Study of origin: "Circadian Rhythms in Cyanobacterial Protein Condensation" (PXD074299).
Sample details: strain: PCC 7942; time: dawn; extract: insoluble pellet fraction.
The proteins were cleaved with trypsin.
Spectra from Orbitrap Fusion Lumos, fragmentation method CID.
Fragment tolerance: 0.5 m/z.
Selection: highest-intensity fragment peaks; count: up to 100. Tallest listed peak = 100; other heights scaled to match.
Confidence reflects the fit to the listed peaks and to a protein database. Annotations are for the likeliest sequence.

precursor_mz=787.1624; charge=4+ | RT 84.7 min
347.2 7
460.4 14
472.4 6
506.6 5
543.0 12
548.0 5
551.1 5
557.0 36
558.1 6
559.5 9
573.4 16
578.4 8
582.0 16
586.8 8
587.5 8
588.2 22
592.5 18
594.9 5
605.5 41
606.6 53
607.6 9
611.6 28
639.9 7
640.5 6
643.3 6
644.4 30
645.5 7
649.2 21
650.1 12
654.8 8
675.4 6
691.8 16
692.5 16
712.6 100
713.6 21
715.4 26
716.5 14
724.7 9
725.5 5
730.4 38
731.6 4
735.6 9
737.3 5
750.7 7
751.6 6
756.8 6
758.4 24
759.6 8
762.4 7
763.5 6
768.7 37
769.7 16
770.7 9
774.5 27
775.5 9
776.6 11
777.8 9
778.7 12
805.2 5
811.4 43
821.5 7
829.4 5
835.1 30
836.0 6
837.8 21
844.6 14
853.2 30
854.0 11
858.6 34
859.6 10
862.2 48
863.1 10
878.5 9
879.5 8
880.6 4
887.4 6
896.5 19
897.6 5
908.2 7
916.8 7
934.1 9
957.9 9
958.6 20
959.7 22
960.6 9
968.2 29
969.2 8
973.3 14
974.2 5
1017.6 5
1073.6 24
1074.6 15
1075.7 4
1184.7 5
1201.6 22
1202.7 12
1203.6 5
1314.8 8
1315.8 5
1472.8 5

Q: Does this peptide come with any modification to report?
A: Yes, the peptide bears a TMT 6/10/11-plex tag on the N-terminus.

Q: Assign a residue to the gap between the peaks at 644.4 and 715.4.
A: Observed 71.0, residue mass 71.0, matched to alanine (A).

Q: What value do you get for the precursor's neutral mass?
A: 3144.620 Da, i.e. (m/z − 1.00728) × 4.

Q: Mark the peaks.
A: y3+ +ATR 347.2, y4+ +L 460.4, y5+ +L 573.4, y6+ +A 644.4, y7+ +A 715.4, y8+ +E 844.6, y9+ +N 958.6, y10+ +D 1073.6, y11+ +Q 1201.6, y12+ +I 1314.8, y14+ +SA 1472.8, y16++ +LH 862.2, y18++ +PD 968.2, y19++ +V 1017.6, b5+ 821.5, b6+ +G 878.5, b8++ +PH 557.0, b9++ +V 606.6, b10++ +P 654.8, b11++ +D 712.6, b13++ +LH 837.8, b15+++ +SA 611.6, b16++ +I 973.3, b17+++ +Q 691.8, b18+++ +D 730.4, b20+++ +NE 811.4, b21+++ +A 835.1, b22+++ +A 858.6, b23+++ +L 896.5, b24+++ +L 934.1, y11-NH3+ 1184.7, y6+ isotope 645.5, y7+ isotope 716.5, y10+ isotope 1074.6, y11+ isotope 1202.7, y12+ isotope 1315.8

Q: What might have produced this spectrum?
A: [TMT6plex]-EFMLAGPHVPDLHSAIQDNEAALLATR (99%)

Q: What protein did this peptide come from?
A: Dihydroorotase, multifunctional complex type (Synpcc7942_0488, Q31QZ9), residues 190 to 216.